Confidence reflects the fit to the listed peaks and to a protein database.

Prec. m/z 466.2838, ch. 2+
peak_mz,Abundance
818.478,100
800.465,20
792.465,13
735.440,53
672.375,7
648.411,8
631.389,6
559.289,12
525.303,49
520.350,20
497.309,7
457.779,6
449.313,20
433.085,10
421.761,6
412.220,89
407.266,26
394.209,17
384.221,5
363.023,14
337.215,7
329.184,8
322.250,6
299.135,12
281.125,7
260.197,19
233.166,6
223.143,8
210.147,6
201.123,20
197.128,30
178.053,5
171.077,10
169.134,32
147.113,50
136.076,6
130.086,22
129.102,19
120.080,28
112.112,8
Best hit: [Delta:H(2)C(2)]-LGSQIFIK
Estimated confidence: moderate, 75%
Also possible: none
Neutral mass: 930.553 Da
Fragment matches:
* 412.22 = b4
* 735.44 = y6
* 147.11 = y1
* 525.30 = b5
* 169.13 = a2
* 197.13 = b2
* 120.08 = immonium F
* 407.27 = y3
* 130.09 = y1-NH3
* 520.35 = y4
* 260.20 = y2
* 129.10 = y1-H2O
* 394.21 = b4-H2O
* 792.47 = y7
* 648.41 = y5
* 112.11 = a1
* 329.18 = int(SQI)
* 497.31 = a5
* 672.38 = b6

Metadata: The sample was sourced from Mus musculus. The sample: strain: GC-1 spermatogonial cell line; material: cell lysate; genotype: Flag-SENP8 overexpression; extract: anti-Flag immunoprecipitation, in-gel digest. Digestion enzyme: trypsin. MS instrument: Orbitrap Fusion Lumos. These are deconvoluted peaks, so an ion of higher charge, the precursor included, can appear at its 1+ m/z.